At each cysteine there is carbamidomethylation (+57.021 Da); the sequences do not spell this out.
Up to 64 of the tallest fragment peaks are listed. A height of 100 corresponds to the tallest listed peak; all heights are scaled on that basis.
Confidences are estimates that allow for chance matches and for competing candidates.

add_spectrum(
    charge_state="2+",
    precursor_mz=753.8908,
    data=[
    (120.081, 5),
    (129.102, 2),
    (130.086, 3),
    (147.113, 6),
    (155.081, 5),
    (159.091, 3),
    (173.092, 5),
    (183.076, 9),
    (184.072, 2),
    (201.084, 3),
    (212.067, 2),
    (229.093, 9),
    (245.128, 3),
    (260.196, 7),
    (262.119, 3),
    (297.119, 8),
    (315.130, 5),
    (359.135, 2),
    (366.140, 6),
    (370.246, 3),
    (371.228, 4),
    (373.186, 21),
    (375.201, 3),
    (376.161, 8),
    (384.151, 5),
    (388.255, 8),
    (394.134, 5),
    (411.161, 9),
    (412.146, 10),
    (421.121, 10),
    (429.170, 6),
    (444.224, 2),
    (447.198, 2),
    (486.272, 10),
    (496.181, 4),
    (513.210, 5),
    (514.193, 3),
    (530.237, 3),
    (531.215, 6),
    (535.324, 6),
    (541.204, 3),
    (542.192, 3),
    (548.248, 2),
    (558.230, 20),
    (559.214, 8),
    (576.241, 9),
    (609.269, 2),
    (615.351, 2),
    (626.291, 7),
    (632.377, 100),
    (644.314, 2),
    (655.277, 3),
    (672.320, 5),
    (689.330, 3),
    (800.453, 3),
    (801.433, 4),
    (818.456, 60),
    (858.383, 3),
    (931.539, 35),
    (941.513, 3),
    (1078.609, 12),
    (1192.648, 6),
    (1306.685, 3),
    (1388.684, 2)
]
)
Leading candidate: EANNFLWPFQLK (confidence 99%)
Modifications: none
Molecular formula: C73H103N17O18
Calculated mass: 1505.7667 Da
Intensity explained: 82%
Bonds covered: 10 of 11
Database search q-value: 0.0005
Precursor neutral mass: 1505.767 Da
Identified fragments: 120.081 Imm-F | 129.102 y1-H2O+ | 130.086 y1-NH3+ | 147.113 y1+ | 159.091 Imm-W | 173.092 a2+ | 183.076 b2-H2O+ | 201.084 b2+ | 229.093 internal NN | 245.128 internal PF | 260.196 y2+ | 262.119 internal NF | 297.119 b3-H2O+ | 315.130 b3+ | 370.246 y3-H2O+ | 371.228 y3-NH3+ | 373.186 internal PFQ | 375.201 internal NFL | 376.161 internal NNF | 388.255 y3+ | 411.161 b4-H2O+ | 412.146 b4-NH3+ | 429.170 b4+ | 447.198 internal ANNF | 486.272 internal PFQL | 535.324 y4+ | 548.248 a5+ | 558.230 b5-H2O+ | 559.214 b5-NH3+ | 576.241 b5+ | 615.351 y5-NH3+ | 632.377 y5+ | 689.330 b6+ | 801.433 y6-NH3+ | 818.456 y6+ | 858.383 b7-NH3+ | 931.539 y7+ | 1078.609 y8+ | 1192.648 y9+ | 1306.685 y10+

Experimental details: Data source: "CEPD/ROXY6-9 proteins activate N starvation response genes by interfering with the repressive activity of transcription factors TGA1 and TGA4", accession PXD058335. The sample under study is from Arabidopsis thaliana. Conditions of this sample: strain: Col-0; material: root; treatment: biotin 150 µM, 1 h; extract: streptavidin pull-down of biotinylated proteins. Digestion of the proteins employed trypsin. Spectra from Q Exactive HF. Note that fragments of known charge are reported as if singly charged.